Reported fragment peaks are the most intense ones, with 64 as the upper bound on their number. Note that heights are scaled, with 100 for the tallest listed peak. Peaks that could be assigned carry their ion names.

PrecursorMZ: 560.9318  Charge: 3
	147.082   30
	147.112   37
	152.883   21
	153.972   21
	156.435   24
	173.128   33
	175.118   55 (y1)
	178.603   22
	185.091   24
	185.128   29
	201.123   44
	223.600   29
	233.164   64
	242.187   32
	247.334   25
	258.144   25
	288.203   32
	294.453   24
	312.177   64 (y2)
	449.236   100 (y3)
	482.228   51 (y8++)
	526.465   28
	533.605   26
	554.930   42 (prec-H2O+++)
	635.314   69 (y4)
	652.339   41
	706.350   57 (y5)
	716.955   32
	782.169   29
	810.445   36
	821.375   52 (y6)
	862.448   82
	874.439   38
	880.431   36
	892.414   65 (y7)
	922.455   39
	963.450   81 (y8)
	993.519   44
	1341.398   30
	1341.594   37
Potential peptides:
1) QTNSSSLAADAWHHR	99%
Modified residues: none; Elemental formula: C70H105N25O24; Bonds covered: 8 of 14; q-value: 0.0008; Protein match: Cation diffusion facilitator family transporter (Fjoh_0130, A5FNP7); Location: 138-152; Protein's organism: Flavobacterium johnsoniae; Order not fixed by the main ion series: Q1-L7

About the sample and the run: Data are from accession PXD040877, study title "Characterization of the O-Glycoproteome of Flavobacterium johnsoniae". Sample organism: Flavobacterium johnsoniae UW101. Sample conditions: strain: UW101; extract: SDS-PAGE gel bands, trypsin digest. The protein sample was treated with trypsin for digestion. For these measurements the instrument was Orbitrap Fusion Lumos.